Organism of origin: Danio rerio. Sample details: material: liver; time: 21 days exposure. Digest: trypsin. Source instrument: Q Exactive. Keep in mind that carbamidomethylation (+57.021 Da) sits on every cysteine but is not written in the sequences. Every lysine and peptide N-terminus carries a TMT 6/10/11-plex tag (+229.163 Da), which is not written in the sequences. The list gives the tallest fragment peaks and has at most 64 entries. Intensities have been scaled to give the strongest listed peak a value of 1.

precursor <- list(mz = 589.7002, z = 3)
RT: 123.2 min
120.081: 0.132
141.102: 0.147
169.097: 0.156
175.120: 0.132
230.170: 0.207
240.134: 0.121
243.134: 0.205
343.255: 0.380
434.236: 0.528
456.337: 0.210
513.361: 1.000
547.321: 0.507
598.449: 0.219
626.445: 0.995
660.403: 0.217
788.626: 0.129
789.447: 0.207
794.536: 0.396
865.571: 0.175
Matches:
1. LIGIPAALELITTGR, probability 99%
Modified residues: only the fixed ones
Chemical formula: C78[13C]4H144N19[15N]O22
Error: -4.6 ppm
Bonds covered: 11 of 14
Source protein: Peroxisomal bifunctional enzyme (ehhadh, Q6NYL3)
Protein's organism: Danio rerio
Interpreted peaks:
  175.120 y1
  434.236 y4
  547.321 y5
  660.403 y6
  789.447 y7
  343.255 b1
  456.337 b2
  513.361 b3
  626.445 b4
  794.536 b6
  865.571 b7
  598.449 a4
  141.102 int(PA-CO)
  169.097 int(PA)
  240.134 int(PAA)
  243.134 int(LE)
  230.170 tag ion